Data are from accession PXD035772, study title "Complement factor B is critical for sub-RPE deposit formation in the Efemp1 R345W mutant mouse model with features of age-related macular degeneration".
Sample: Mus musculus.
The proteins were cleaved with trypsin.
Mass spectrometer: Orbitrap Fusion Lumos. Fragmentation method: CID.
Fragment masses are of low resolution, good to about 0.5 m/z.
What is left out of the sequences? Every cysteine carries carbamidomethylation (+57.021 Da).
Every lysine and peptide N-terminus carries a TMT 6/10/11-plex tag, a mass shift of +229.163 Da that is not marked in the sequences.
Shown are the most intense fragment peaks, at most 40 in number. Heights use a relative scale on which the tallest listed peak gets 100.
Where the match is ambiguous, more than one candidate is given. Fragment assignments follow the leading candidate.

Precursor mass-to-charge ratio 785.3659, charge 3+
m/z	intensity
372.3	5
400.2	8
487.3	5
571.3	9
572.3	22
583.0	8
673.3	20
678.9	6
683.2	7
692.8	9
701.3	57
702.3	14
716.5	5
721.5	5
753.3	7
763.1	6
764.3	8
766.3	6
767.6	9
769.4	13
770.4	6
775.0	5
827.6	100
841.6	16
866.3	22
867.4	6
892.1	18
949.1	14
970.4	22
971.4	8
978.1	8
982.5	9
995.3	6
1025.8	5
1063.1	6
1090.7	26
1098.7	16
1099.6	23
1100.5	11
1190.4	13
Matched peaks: y6 = 572.3, y7 +E = 701.3, y10 +PGD = 970.4, y12 +GY = 1190.4, y16++ = 841.6, y19++ +SGE = 978.1, b2 +GI = 400.2, b3 +S = 487.3, b5 +GE = 673.3, b9++ = 583.0, b11++ +GY = 692.8, b14++ +PGD = 827.6, b15++ +E = 892.1, b17++ +GG = 949.1, b20++ +PGE = 1090.7, y7-H2O = 683.2, a2 = 372.3, y7 13C = 702.3, y10 13C = 971.4
Candidate: GISGEDGYRGYPGDEGGPGER - high, 99%
PTMs: only the fixed ones
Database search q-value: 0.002
Source protein: Collagen alpha-3(VI) chain (Col6a3, E9PWQ3)
Residues: 2050-2070
Species: Mus musculus
Order not shown by the fragments: G1-I2, G4-E5, D6-R9, G10-Y11, P12-D14, P18-E20